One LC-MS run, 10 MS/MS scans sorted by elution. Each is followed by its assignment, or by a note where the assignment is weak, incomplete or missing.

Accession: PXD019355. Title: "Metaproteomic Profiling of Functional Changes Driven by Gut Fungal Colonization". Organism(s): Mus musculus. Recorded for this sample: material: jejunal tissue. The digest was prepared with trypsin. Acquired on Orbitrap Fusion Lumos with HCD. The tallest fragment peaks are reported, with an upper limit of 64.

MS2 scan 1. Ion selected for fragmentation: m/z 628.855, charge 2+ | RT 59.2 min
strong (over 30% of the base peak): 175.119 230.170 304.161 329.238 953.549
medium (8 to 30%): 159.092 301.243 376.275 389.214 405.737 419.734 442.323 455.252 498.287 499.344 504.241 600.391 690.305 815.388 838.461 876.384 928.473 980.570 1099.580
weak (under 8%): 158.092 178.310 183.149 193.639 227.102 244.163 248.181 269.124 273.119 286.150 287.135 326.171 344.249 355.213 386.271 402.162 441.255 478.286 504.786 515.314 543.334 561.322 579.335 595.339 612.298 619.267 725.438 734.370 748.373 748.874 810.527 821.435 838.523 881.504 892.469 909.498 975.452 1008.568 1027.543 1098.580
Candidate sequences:
- (tmt)-VIGEPIDER (prob. 99%)
Chemical formula: C52[13C]4H94N13[15N]O18
Calculated monoisotopic mass: 1255.6975 Da
Matched intensity: 55%
Labelled peaks: 158.092: y1-NH3; 175.119: y1; 227.102: int(EP); 230.170: whole tag; 286.150: y2-H2O; 287.135: y2-NH3; 301.243: a1; 304.161: y2; 326.171: int(PID); 329.238: b1; 402.162: y3-NH3; 442.323: b2; 499.344: b3; 612.298: y5-NH3; 725.438: b5; 810.527: a6; 815.388: y7; 838.523: b6; 928.473: y8; 953.549: b7

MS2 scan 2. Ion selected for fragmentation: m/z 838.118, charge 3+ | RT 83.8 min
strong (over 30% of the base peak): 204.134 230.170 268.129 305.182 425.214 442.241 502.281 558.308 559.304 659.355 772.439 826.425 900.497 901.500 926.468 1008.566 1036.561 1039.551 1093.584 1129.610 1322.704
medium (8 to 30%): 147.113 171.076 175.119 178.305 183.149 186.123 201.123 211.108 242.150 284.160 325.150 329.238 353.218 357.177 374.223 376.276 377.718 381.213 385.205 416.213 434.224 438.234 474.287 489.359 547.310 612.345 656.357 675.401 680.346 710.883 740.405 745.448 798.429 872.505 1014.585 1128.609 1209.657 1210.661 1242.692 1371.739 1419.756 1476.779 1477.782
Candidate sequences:
- (tmt)-GSQGPP(ox)GPIGPP(ox)GLIGEQGIP(ox)GPR (prob. 70%)
Labelled peaks: 175.119: y1; 230.170: whole tag; 268.129: int(GPP(ox)); 284.160: int(P(ox)GL); 325.150: int(GPP(ox)G); 374.223: b2; 381.213: int(P(ox)GPI); 425.214: y4-NH3; 438.234: int(P(ox)GPIG); 442.241: y4; 474.287: a3; 502.281: b3; 559.304: b4; 612.345: y6; 656.357: b5; 740.405: y7; 798.429: a7; 826.425: b7; 926.468: y9; 1008.566: a9; 1036.561: b9; 1039.551: y10; 1093.584: b10; 1209.657: y12; 1210.661: y12 M+1; 1322.704: y13; 1419.756: y14; 1476.779: y15; 1477.782: y15 M+1

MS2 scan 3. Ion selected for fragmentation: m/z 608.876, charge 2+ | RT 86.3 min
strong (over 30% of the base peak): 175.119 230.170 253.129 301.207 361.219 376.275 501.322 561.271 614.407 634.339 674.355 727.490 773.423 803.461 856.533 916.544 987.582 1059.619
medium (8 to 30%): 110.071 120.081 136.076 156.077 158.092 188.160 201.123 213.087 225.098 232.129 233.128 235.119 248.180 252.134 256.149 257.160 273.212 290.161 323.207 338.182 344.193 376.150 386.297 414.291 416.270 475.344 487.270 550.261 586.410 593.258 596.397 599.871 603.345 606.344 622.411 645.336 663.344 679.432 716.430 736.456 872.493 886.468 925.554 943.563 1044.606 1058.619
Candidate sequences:
- (tmt)-AISLIESVR (prob. 99%)
Chemical formula: C51[13C]4H98N13[15N]O16
Calculated monoisotopic mass: 1215.7390 Da
Matched intensity: 45%
Labelled peaks: 158.092: y1-NH3; 175.119: y1; 230.170: whole tag; 257.160: y2-NH3; 273.212: a1; 301.207: b1; 344.193: y3-NH3; 361.219: y3; 386.297: a2; 414.291: b2; 501.322: b3; 586.410: a4; 596.397: b4-H2O; 599.871: prec-H2O++; 603.345: y5; 614.407: b4; 716.430: y6; 727.490: b5; 803.461: y7; 856.533: b6; 916.544: y8; 925.554: b7-H2O; 943.563: b7

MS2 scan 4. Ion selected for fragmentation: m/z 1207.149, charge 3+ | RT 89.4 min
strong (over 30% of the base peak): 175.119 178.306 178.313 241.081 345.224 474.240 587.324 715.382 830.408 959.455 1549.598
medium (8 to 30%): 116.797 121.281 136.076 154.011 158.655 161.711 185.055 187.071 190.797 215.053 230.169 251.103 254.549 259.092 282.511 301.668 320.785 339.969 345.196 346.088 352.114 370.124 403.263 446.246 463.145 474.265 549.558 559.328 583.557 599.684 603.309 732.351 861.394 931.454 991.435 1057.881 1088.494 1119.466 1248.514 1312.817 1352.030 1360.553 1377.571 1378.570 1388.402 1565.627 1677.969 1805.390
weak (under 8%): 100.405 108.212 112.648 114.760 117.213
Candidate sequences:
- (tmt)-DEIQDEEDDDDYVDEGEEEEEEEEEGLR selected as M+2 (prob. 99%)
Chemical formula: C142[13C]4H214N33[15N]O73
Calculated monoisotopic mass: 3616.4183 Da
Matched intensity: 51%
Labelled peaks: 136.076: immonium Y; 175.119: y1; 187.071: int(EG); 230.169: whole tag; 241.081: int(EE-H2O); 259.092: int(EE); 345.196: b1; 345.224: y3; 346.088: int(DDD); 446.246: a2; 474.240: b2; 474.265: y4; 559.328: a3; 587.324: b3; 603.309: y5; 715.382: b4; 732.351: y6; 830.408: b5; 861.394: y7; 931.454: a6; 959.455: b6; 1088.494: b7; 1248.514: y10; 1377.571: y11; 1378.570: y11 M+1

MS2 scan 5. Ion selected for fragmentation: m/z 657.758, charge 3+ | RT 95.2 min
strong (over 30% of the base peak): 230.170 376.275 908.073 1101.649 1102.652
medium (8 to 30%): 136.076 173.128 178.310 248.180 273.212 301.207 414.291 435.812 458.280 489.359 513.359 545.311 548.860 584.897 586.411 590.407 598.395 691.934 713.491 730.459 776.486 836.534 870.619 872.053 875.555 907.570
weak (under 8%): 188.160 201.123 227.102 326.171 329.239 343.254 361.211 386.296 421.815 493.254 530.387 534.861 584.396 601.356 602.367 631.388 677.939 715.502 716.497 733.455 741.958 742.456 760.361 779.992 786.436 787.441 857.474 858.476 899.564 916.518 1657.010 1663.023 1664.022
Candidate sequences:
- (tmt)-ALVK(tmt)PEVWTLK(tmt) (prob. 99%)
Chemical formula: C86[13C]12H162N17[15N]3O21
Calculated monoisotopic mass: 1970.2537 Da
Matched intensity: 56%
Labelled peaks: 230.170: whole tag; 273.212: a1; 301.207: b1; 326.171: int(PEV); 376.275: y1; 386.296: a2; 414.291: b2; 435.812: b4++; 489.359: y2; 513.359: b3; 548.860: b6++; 590.407: y3; 598.395: b7++; 741.958: b9++; 742.456: b9++ M+1; 776.486: y4; 870.619: b4; 875.555: y5; 1101.649: y7; 1102.652: y7 M+1

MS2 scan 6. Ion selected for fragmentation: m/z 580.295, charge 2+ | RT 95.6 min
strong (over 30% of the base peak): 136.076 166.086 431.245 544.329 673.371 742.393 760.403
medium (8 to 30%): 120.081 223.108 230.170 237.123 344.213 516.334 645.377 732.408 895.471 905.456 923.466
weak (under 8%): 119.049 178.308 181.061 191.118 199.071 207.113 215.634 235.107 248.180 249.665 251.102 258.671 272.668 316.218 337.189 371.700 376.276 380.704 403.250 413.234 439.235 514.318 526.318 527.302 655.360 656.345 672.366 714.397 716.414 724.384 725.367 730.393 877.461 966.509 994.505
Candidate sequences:
- (tmt)-NSLESYAF (prob. 99%)
Chemical formula: C50[13C]4H79N10[15N]O17
Calculated monoisotopic mass: 1158.5760 Da
Matched intensity: 92%
Labelled peaks: 120.081: immonium F; 136.076: immonium Y; 166.086: y1; 207.113: int(YA-CO); 223.108: int(SY-CO); 230.170: whole tag; 235.107: int(YA); 237.123: y2; 251.102: int(SY); 316.218: a1; 344.213: b1; 403.250: a2; 413.234: b2-H2O; 431.245: b2; 516.334: a3; 526.318: b3-H2O; 527.302: b3-NH3; 544.329: b3; 645.377: a4; 655.360: b4-H2O; 656.345: b4-NH3; 673.371: b4; 732.408: a5; 742.393: b5-H2O; 760.403: b5; 895.471: a6; 905.456: b6-H2O; 923.466: b6; 966.509: a7; 994.505: b7

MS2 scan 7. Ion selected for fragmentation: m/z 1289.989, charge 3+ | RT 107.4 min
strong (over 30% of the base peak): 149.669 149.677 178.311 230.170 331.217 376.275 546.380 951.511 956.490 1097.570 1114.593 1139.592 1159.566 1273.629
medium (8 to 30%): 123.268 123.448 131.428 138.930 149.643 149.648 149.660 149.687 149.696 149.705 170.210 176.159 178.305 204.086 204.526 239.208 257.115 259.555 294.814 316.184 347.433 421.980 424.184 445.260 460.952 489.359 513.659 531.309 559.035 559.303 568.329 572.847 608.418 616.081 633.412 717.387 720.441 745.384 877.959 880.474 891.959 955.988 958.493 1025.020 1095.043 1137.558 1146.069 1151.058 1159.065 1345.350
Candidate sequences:
- (tmt)-TNNWVNRPPTLMEQYNEINAISTAC(cam)SSGLK(tmt) selected as M+1 (prob. 90%)
- (tmt)-TNNWVNRPPTLMEQYN(deam)EINAISTAC(cam)SSGLK(tmt) (prob. 5%)
Chemical formula: C161[13C]8H270N44[15N]2O53S2
Calculated monoisotopic mass: 3865.9497 Da
Matched intensity: 51%
Labelled peaks for the first candidate: 230.170: whole tag; 331.217: b1; 376.275: y1; 445.260: b2; 489.359: y2; 531.309: a3; 546.380: y3; 559.303: b3; 633.412: y4; 717.387: a4; 720.441: y5; 745.384: b4; 880.474: y6; 891.959: b13++; 951.511: y7; 955.988: b14++; 956.490: b14++ M+1; 958.493: b6; 1097.570: b7-NH3; 1114.593: b7; 1139.592: y9; 1159.065: b17++; 1159.566: b17++ M+1

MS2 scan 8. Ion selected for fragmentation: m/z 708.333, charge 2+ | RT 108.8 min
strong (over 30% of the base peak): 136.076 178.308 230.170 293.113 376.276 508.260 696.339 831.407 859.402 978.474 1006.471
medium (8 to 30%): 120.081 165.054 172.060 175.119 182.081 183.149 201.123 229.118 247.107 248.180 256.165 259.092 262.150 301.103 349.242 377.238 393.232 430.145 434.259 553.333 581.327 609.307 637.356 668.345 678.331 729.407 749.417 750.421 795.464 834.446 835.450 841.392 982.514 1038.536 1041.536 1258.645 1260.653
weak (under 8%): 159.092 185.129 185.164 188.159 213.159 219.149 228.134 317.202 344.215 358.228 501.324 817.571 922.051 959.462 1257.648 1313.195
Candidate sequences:
- (tmt)-YDTSYFVEY (prob. 99%)
Chemical formula: C65[13C]4H91N10[15N]O21
Calculated monoisotopic mass: 1414.6496 Da
Matched intensity: 51%
Labelled peaks: 120.081: immonium F; 136.076: immonium Y; 182.081: y1; 230.170: whole tag; 293.113: y2-H2O; 393.232: b1; 508.260: b2; 609.307: b3; 668.345: a4; 678.331: b4-H2O; 696.339: b4; 831.407: a5; 841.392: b5-H2O; 859.402: b5; 978.474: a6; 1006.471: b6

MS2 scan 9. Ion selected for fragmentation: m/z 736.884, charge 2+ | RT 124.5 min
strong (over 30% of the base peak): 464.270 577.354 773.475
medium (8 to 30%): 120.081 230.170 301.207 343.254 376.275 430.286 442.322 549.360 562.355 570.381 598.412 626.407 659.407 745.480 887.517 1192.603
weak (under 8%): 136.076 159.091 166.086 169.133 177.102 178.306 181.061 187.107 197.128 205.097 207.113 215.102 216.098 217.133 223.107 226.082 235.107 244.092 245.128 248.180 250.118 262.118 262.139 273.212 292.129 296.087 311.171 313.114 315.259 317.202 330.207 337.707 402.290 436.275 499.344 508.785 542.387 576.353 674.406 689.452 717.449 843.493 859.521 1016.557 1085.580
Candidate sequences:
- (tmt)-AYLPVNESFGF (prob. 99%)
Chemical formula: C68[13C]4H102N13[15N]O19
Calculated monoisotopic mass: 1471.7550 Da
Matched intensity: 61%
Labelled peaks: 120.081: immonium F; 136.076: immonium Y; 166.086: y1; 169.133: int(PV-CO); 197.128: int(PV); 205.097: y2-H2O; 207.113: int(SF-CO); 216.098: int(NE-CO); 223.107: y2; 226.082: int(NE-H2O); 230.170: whole tag; 235.107: int(SF); 244.092: int(NE); 273.212: a1; 292.129: int(SFG); 301.207: b1; 311.171: int(PVN); 436.275: a2; 464.270: b2; 549.360: a3; 577.354: b3; 674.406: b4; 745.480: a5; 773.475: b5; 859.521: a6; 887.517: b6; 1016.557: b7; 1085.580: b8-H2O

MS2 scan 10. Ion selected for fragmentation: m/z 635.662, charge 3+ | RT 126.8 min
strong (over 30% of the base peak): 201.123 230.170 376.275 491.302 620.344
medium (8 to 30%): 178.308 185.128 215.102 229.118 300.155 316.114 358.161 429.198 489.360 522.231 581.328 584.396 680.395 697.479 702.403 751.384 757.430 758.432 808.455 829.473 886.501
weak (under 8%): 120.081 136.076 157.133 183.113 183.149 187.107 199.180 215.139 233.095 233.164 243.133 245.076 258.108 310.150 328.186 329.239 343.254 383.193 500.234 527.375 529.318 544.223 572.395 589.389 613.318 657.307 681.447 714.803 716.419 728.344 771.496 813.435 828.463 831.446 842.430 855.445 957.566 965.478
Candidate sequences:
- DLADELALVDVMEDK(tmt) (prob. 99%)
Chemical formula: C79[13C]4H138N17[15N]O30S
Calculated monoisotopic mass: 1903.9652 Da
Matched intensity: 59%
Labelled peaks: 157.133: int(LA-CO); 185.128: int(LA); 187.107: int(VD-CO); 201.123: a2; 215.102: int(VD); 215.139: int(EL-CO); 229.118: b2; 230.170: whole tag; 243.133: int(EL); 245.076: int(DE); 300.155: b3; 316.114: int(ADE); 328.186: int(LVD); 358.161: int(DEL); 376.275: y1; 429.198: int(LADE); 491.302: y2; 544.223: b5; 620.344: y3; 657.307: b6; 728.344: b7; 751.384: y4; 965.478: y6